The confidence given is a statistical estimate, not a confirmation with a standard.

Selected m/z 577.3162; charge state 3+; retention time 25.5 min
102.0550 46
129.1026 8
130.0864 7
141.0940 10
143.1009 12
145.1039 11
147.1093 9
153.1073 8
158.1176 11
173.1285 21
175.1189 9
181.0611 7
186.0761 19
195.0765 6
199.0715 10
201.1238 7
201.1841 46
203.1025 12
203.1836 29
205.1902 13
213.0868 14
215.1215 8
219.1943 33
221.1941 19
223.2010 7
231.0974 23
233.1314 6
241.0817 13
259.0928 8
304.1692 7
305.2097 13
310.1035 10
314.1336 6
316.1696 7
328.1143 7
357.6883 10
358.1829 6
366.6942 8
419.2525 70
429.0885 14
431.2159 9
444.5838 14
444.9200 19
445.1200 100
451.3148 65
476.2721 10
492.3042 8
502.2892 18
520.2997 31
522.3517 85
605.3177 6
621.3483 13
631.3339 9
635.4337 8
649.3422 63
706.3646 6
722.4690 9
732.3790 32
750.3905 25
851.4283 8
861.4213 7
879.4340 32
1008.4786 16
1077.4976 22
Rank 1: [+304.2054]-NTETEESLAK[+304.2054] (secure)
Modified residues: an iTRAQ 8-plex tag on the N-terminus and an iTRAQ 8-plex tag on K10 | Chemical formula: C59[13C]14H124N18[15N]2O27 | Intensity explained: 56% | Backbone bonds with an ion: 9 of 9 | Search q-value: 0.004 | From protein: Guanylate kinase (Guk1, A6HEY0) | Residues: 159-168 | Neutral mass: 1728.927 Da
Matched peaks: 451.3148 = y_1 +K[+304.2054]; 522.3517 = y_2 +A; 635.4337 = y_3 +L; 722.4690 = y_4 +S; 419.2525 = b_1 +[+304.2054]-N; 520.2997 = b_2 +T; 649.3422 = b_3 +E; 750.3905 = b_4 +T; 879.4340 = b_5 +E; 1008.4786 = b_6 +E; 502.2892 = b_2-H2O; 631.3339 = b_3-H2O; 732.3790 = b_4-H2O; 861.4213 = b_5-H2O; 1077.4976 = b_7-H2O; 492.3042 = a_2; 621.3483 = a_3; 851.4283 = a_5; 173.1285 = internal-SL-CO; 201.1238 = internal-SL; 203.1025 = internal-TE-CO; 213.0868 = internal-TE-H2O; 231.0974 = internal-TE; 241.0817 = internal-EE-H2O; 259.0928 = internal-EE; 102.0550 = E immonium; 305.2097 = tag ion

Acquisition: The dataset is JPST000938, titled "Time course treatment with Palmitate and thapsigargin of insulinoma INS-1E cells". Origin (species): Rattus rattus. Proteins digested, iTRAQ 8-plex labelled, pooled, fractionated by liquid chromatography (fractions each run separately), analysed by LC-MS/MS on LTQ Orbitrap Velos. Proteolysis: trypsin. The mass spectrometer used was LTQ Orbitrap Velos, with HCD as the fragmentation method.